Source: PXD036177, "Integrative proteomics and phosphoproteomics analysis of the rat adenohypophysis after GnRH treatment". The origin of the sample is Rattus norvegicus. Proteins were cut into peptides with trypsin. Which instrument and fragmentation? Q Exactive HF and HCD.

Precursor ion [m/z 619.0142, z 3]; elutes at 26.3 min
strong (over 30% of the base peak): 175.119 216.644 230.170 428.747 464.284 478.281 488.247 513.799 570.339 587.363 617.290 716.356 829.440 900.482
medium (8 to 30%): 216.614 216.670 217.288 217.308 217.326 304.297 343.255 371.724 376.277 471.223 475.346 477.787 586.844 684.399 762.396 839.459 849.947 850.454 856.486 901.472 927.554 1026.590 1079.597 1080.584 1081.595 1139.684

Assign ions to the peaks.
mz,ion
175.12,y(1) +R
488.25,y(4) +PSE
617.29,y(5) +E
716.36,y(6) +V
829.44,y(7) +I
900.48,y(8) +A
371.72,b(5)^2
856.49,b(6) +N
428.75,b(6)^2
478.28,b(7)^2 +V
1026.59,b(8) +A
513.80,b(8)^2
1139.68,b(9) +I
570.34,b(9)^2
684.40,b(11)^2 +VE
471.22,y(4)-NH3
839.46,b(6)-NH3
230.17,intact tag

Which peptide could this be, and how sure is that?
#1 [TMT6plex]-RVGAENVAIVEPSER [99%]

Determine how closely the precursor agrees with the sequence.
The calculated m/z is 619.0127, so the error is +2.5 ppm.